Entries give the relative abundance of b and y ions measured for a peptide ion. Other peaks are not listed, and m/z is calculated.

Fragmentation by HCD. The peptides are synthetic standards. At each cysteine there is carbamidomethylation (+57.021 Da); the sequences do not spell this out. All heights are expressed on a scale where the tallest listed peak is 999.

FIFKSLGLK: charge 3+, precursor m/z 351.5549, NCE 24
130.602 1 y2(2+)
147.113 94 y1
159.113 3 y3(2+)
215.655 5 y4(2+)
259.171 4 y5(2+)
260.197 19 y2
261.160 115 b2
268.665 5 b4(2+)
312.181 5 b5(2+)
317.218 130 y3
323.218 69 y6(2+)
368.723 2 b6(2+)
396.753 999 y7(2+)
408.228 4 b3
430.302 44 y4
453.295 343 y8(2+)
517.334 355 y5
536.323 4 b4
623.355 9 b5
645.429 185 y6
792.498 69 y7

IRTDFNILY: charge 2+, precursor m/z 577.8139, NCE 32
182.081 272 y1
270.192 16 b2
295.165 200 y2
374.193 97 b6(2+)
430.735 34 b7(2+)
486.267 64 b4
633.336 110 b5
747.378 999 b6
860.462 849 b7
973.547 161 b8

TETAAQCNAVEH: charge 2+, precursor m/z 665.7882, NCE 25
156.077 194 y1
231.098 972 b2
285.119 180 y2
332.145 442 b3
384.188 180 y3
403.182 224 b4
429.182 92 y7(2+)
455.225 110 y4
464.701 241 y8(2+)
474.219 220 b5
500.219 74 y9(2+)
550.743 999 y10(2+)
569.268 208 y5
602.278 99 b6
615.264 49 y11(2+)
729.298 597 y6
762.309 35 b7
857.357 501 y7
876.352 12 b8
928.394 743 y8
947.389 42 b9
999.431 422 y9
1046.457 19 b10
1100.479 527 y10
1175.500 16 b11

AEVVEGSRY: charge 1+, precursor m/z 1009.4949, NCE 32
201.087 541 b2
300.155 952 b3
338.182 99 y2
399.224 241 b4
482.236 999 y4
611.278 72 y5
710.347 75 y6
809.415 796 y7
828.421 409 b8

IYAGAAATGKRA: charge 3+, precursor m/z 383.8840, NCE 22
216.140 1 y4(2+)
246.156 6 y2
266.664 8 y5(2+)
277.155 98 b2
302.182 16 y6(2+)
337.701 57 y7(2+)
348.192 8 b3
373.219 50 y8(2+)
374.251 4 y3
401.730 241 y9(2+)
431.272 45 y4
437.249 999 y10(2+)
476.250 1 b5
518.780 473 y11(2+)
532.320 72 y5
547.287 1 b6
603.357 70 y6
674.394 47 y7
745.432 9 y8
802.453 33 y9
873.490 7 y10

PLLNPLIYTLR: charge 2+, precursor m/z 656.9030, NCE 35
175.119 185 y1
211.144 999 b2
288.203 42 y2
324.228 281 b3
389.251 46 y3
438.271 336 b4
552.314 146 y4
665.398 128 y5
778.482 79 y6
875.535 872 y7
989.578 388 y8
1102.662 377 y9
1215.746 90 y10

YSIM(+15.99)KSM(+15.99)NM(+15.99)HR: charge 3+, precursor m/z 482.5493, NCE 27
175.119 63 y1
251.103 251 b2
312.178 48 y2
404.165 20 y6(2+)
468.213 127 y7(2+)
541.731 414 y8(2+)
573.256 26 y4
598.273 667 y9(2+)
641.789 999 y10(2+)
807.324 52 y6
935.419 29 y7

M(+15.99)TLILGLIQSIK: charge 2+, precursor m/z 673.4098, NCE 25
147.113 48 y1
249.090 561 b2
260.197 18 y2
347.229 80 y3
362.174 392 b3
436.284 14 y8(2+)
475.258 372 b4
492.826 8 y9(2+)
549.368 7 y10(2+)
645.364 43 b6
701.456 79 y6
758.477 822 y7
871.561 999 y8
984.645 636 y9
999.591 16 b9
1097.729 315 y10
1198.777 41 y11

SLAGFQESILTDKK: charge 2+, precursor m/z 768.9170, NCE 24
147.113 81 y1
201.123 277 b2
272.160 101 b3
275.208 249 y2
329.182 76 b4
390.235 74 y3
476.250 65 b5
491.282 128 y4
531.295 32 y9(2+)
604.309 51 b6
604.366 146 y5
604.830 109 y10(2+)
633.340 416 y11(2+)
668.859 999 y12(2+)
717.451 49 y6
725.401 69 y13(2+)
733.352 56 b7
804.483 181 y7
820.384 46 b8
933.525 167 y8
1046.552 47 b10
1061.584 308 y9
1147.599 18 b11
1208.652 102 y10
1262.626 95 b12
1265.674 243 y11
1336.711 205 y12
1390.721 17 b13

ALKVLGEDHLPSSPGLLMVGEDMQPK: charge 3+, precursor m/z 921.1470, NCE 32
147.113 148 y1
185.128 90 b2
244.166 826 y2
313.223 161 b3
372.224 103 y3
412.292 575 b4
482.267 265 b9(2+)
503.265 244 y4
525.376 209 b5
538.809 57 b10(2+)
582.397 71 b6
618.292 133 y5
674.367 91 b13(2+)
707.857 144 y13(2+)
747.334 120 y6
751.404 256 b15(2+)
804.356 999 y7
807.946 287 b16(2+)
826.467 95 b8
843.415 100 y16(2+)
864.488 225 b17(2+)
903.424 853 y8
930.008 100 b18(2+)
963.526 200 b9
1034.464 757 y9
1076.610 517 b10
1119.032 125 y21(2+)
1147.549 429 y10
1175.574 110 y22(2+)
1260.633 138 y11
1317.654 132 y12
1347.727 163 b13
1414.707 284 y13
1501.739 68 y14
1685.824 304 y16

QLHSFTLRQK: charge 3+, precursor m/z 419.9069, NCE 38
147.113 363 y1
242.150 53 b2
272.682 51 y4(2+)
323.206 69 y5(2+)
379.209 151 b3
396.740 37 y6(2+)
431.272 404 y3
440.256 45 y7(2+)
508.785 83 y8(2+)
544.357 673 y4
645.404 999 y5
792.473 395 y6
879.505 713 y7

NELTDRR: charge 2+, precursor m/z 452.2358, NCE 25
175.119 220 y1
244.093 436 b2
274.151 12 y4(2+)
330.693 399 y5(2+)
331.220 999 y2
357.177 256 b3
395.214 96 y6(2+)
446.247 18 y3
458.225 66 b4
547.295 78 y4
573.251 390 b5
660.379 75 y5
729.353 100 b6

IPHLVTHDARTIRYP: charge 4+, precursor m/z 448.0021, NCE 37
116.071 128 y1
211.144 28 b2
279.134 59 y2
348.203 86 b3
376.868 88 y9(3+)
403.238 15 y6(2+)
410.551 25 y10(3+)
435.235 35 y3
438.756 999 y7(2+)
443.574 9 y11(3+)
481.269 16 y12(3+)
496.270 240 y8(2+)
504.292 10 b13(3+)
526.955 130 y13(3+)
548.319 40 y4
559.306 10 y14(3+)
564.799 155 y9(2+)
615.323 270 y10(2+)
649.367 78 y5
664.857 493 y11(2+)
721.399 493 y12(2+)
789.929 53 y13(2+)
876.505 32 y7

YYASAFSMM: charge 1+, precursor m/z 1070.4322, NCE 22
281.099 137 y2
327.134 117 b2
368.131 98 y3
398.171 188 b3
485.203 152 b4
515.199 366 y4
556.240 573 b5
586.236 212 y5
673.268 337 y6
703.309 999 b6
744.305 399 y7
790.341 656 b7
907.369 32 y8
921.381 726 b8